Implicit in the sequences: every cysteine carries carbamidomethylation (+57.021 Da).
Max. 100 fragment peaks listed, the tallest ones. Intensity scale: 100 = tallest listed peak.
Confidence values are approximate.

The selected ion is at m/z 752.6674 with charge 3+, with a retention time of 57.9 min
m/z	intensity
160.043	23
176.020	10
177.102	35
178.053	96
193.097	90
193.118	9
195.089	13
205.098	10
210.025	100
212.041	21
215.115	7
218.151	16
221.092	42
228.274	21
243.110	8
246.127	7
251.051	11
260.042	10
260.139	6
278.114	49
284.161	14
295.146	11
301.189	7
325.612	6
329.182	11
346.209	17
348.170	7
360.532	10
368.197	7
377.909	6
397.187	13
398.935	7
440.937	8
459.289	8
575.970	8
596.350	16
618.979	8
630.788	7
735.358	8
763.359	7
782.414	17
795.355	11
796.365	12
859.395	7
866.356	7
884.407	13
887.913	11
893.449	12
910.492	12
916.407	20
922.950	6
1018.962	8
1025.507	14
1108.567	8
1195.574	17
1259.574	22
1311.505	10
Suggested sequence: GYGFGGGAGCLSM(ox)DQGEHLQAK (very high)
Precursor mass error: +3.0 ppm | Intensity explained: 43% | Backbone bonds with an ion: 14 of 21 | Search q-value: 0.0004 | Residues whose order the peaks leave open: G1-Y2, G7-A8, G9-L11, S12-M13, G16-E17, A21-K22
Peak labels: 218.151 [y2 +AK] | 346.209 [y3 +Q] | 459.289 [y4 +L] | 596.350 [y5 +H] | 782.414 [y7 +GE] | 910.492 [y8 +Q] | 1025.507 [y9 +D] | 1259.574 [y11 +SM(ox)] | 795.355 [y14²⁺ +GCL] | 859.395 [y16²⁺ +GA] | 887.913 [y17²⁺ +G] | 916.407 [y18²⁺ +G] | 221.092 [b2 +GY] | 278.114 [b3 +G] | 329.182 [y3-NH3] | 893.449 [y8-NH3] | 1195.574 [y11-CH4SO] | 763.359 [y14-CH4SO²⁺] | 884.407 [y18-CH4SO²⁺] | 193.097 [a2] | 243.110 [int GGGA]

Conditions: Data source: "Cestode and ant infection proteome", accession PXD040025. This sample is of Temnothorax nylanderi origin. Cleavage enzyme: trypsin. The peptide ions were fragmented by HCD; the mass spectrometer was Q Exactive HF.